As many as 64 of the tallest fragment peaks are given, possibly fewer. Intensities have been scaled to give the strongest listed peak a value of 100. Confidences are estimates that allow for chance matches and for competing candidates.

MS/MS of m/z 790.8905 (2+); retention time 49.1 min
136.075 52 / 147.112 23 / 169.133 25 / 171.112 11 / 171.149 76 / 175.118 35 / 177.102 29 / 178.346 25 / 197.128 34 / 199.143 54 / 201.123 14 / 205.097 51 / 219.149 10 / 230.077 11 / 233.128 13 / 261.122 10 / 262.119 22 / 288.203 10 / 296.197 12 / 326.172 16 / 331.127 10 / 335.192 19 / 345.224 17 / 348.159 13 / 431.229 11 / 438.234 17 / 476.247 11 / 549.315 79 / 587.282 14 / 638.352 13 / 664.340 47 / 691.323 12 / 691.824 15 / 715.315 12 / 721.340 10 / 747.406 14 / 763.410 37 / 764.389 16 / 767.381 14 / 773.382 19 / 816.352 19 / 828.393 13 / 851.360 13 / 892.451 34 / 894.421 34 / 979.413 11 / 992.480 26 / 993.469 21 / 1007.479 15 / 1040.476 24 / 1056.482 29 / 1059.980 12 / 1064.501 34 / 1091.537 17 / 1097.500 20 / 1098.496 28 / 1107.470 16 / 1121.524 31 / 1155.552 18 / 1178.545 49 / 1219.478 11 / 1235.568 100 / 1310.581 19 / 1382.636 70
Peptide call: VVFGGGGDEVDGFGIR (0.99)
Modified residues: none; Theoretical neutral mass: 1579.7631 Da; Precursor error: +2.1 ppm; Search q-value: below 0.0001; Measured neutral mass: 1579.766 Da
Matched peaks: 171.112 -> internal-GI | 171.149 -> a2 | 175.118 -> y1 | 177.102 -> internal-FG-28 | 199.143 -> b2 | 205.097 -> internal-FG | 230.077 -> internal-GGD | 262.119 -> internal-FGG | 288.203 -> y2 | 345.224 -> y3 | 549.315 -> y5 | 664.340 -> y6 | 691.824 -> y14(2+) | 763.410 -> y7 | 892.451 -> y8 | 1007.479 -> y9 | 1064.501 -> y10 | 1121.524 -> y11 | 1178.545 -> y12 | 1235.568 -> y13 | 1382.636 -> y14

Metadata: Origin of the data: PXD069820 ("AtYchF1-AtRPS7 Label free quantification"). In terms of species, the sample is from Arabidopsis thaliana. Label-free proteomics of Arabidopsis seedlings overexpressing AtYchF1 or AtRPS7 in their respective knockdown mutant backgrounds. Lines expressing interaction-deficient mutant forms are included to assess the functional significance of the YchF1–RPS7 interaction, with Columbia wild type as a control. Experimental condition: material: whole seedlings; time: 11 days old. The enzyme used for digestion was trypsin. Note that the data were acquired on Orbitrap Fusion Lumos with HCD fragmentation.